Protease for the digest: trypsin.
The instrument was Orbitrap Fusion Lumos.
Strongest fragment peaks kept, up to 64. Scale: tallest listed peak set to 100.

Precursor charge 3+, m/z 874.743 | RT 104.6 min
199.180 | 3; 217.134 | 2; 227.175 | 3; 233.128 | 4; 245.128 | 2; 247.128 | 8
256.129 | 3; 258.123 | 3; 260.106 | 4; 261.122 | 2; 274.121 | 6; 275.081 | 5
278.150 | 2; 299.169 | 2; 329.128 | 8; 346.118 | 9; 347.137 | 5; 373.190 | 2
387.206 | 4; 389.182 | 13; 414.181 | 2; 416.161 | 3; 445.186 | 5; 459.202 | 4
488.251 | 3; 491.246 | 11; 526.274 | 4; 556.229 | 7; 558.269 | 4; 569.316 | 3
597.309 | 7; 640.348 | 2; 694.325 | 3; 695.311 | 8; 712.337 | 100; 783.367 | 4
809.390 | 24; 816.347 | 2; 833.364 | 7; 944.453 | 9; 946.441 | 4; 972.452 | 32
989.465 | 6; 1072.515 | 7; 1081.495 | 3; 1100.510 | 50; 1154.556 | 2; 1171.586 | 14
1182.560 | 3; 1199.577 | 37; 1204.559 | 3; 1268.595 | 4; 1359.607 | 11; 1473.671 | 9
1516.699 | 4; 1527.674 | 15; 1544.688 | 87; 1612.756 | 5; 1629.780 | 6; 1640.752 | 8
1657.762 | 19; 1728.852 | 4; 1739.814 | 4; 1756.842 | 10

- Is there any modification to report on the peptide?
  Yes, carbamidomethylation on C12, carbamidomethylation on C17 and carbamidomethylation on C20.

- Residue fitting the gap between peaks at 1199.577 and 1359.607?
  The spacing comes out at 160.030. That corresponds to cysteine (C) with carbamidomethylation, residue mass 160.031.

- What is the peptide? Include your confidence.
  RPSANADPYQVC[+57.0215]NAIVC[+57.0215]SVC[+57.0215]LLD, confident

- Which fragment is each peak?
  {"b7": 712.337, "b14": 1544.688, "b10": 1100.510, "b11": 1199.577, "b9": 972.452, "b8": 809.390, "b15": 1657.762, "b14-17": 1527.674, "a11": 1171.586, "internal PYQ": 389.182, "b12": 1359.607, "b16": 1756.842, "internal C[+57.0215]NA": 346.118, "a9": 944.453, "y2": 247.128, "internal VC[+57.0215]S-18": 329.128, "b15-17": 1640.752, "b7-17": 695.311, "a10": 1072.515, "b6": 597.309, "internal C[+57.0215]L": 274.121, "a15": 1629.780, "internal VC[+57.0215]NA": 445.186, "internal C[+57.0215]N": 275.081, "internal VC[+57.0215]S": 347.137, "internal C[+57.0215]LL": 387.206, "internal VC[+57.0215]": 260.106, "internal C[+57.0215]NAI": 459.202, "internal PY-28": 233.128, "a14": 1516.699, "b16-17": 1739.814, "a16": 1728.852, "b5": 526.274, "internal LL-28": 199.180, "internal PSA": 256.129, "a6": 569.316, "internal LL": 227.175, "b7-18": 694.325, "internal PYQV": 488.251, "b11-17": 1182.560, "internal NAI": 299.169, "internal PY": 261.122, "internal IVC[+57.0215]": 373.190}

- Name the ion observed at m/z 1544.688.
  m/z 1544.688 corresponds to b14, i.e. the first 14 residues (RPSANADPYQVCNA), charge 1+.

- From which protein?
  Glutamine synthetase (g.12758, A0A1B6FKB6, Cuerna arida), residues 372 to 394.

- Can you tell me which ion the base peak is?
  The signal at m/z 712.337 corresponds to b7, namely the first 7 residues (RPSANAD), charge 1+.